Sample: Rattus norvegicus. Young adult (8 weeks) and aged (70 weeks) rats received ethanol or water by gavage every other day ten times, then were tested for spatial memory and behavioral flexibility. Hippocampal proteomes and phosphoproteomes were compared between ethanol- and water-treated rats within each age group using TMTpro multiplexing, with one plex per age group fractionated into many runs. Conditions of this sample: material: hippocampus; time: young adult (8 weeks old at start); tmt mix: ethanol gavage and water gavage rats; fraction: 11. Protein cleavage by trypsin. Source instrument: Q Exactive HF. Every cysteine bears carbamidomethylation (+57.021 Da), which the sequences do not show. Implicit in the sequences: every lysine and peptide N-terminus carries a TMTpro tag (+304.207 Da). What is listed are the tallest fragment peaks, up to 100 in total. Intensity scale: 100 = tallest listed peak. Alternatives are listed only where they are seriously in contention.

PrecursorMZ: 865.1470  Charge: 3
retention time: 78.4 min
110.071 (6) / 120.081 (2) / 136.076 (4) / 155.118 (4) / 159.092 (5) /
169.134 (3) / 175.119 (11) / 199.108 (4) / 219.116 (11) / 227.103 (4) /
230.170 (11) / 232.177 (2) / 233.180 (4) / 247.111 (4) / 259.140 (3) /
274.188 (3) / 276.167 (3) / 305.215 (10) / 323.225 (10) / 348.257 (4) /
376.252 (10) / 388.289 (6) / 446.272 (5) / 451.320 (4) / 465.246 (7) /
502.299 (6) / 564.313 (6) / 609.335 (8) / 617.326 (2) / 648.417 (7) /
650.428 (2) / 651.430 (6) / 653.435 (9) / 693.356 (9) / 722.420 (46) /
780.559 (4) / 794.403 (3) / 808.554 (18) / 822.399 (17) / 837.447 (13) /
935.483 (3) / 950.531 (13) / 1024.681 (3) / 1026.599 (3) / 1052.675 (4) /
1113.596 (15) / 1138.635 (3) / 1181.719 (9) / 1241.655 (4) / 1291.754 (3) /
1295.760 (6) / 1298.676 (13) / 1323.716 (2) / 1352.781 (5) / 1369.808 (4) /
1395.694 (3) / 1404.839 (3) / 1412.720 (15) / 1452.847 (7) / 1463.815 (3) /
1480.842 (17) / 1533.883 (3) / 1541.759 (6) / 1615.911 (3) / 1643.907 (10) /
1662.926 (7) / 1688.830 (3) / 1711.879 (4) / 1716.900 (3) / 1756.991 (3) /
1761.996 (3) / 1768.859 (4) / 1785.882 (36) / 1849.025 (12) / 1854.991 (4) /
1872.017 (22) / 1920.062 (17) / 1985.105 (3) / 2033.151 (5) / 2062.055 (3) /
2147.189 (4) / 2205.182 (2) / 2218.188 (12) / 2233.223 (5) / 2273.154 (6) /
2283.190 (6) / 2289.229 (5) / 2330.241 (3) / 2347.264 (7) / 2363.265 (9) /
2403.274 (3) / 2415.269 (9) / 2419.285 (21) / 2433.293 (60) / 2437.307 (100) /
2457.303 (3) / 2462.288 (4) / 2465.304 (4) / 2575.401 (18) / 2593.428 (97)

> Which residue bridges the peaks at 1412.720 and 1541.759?
The gap equals 129.039 and corresponds to glutamate (E), which has a residue mass of 129.043.

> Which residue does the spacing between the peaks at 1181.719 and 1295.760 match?
The two peaks differ by 114.041; this matches asparagine (N), residue mass 114.043.

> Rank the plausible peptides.
AKPFENGQYLDIYGITR
Confidence: very strong, 99%

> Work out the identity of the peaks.
y1 (175.119), y2 (276.167), y4 (446.272), y5 (609.335), y6 (722.420), y7 (837.447), y8 (950.531), y9 (1113.596), y10 (1241.655), y11 (1298.676), y12 (1412.720), y13 (1541.759), y14 (1688.830), y15 (1785.882), y16 (2218.188), b1 (376.252), b2 (808.554), b4 (1052.675), b5 (1181.719), b6 (1295.760), b7 (1352.781), b8 (1480.842), b9 (1643.907), b10 (1756.991), b11 (1872.017), b12 (1985.105), b14 (2205.182), y2-NH3 (259.140), y12-NH3 (1395.694), y15-NH3 (1768.859), b8-NH3 (1463.815), b11-NH3 (1854.991), a1 (348.257), a2 (780.559), a4 (1024.681), a8 (1452.847), a9 (1615.911), precursor (2593.428), immonium F (120.081), immonium Y (136.076), intact tag (305.215)

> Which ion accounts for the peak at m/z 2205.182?
m/z 2205.182 is b14: the first 14 residues (AKPFENGQYLDIYG), charge 1+.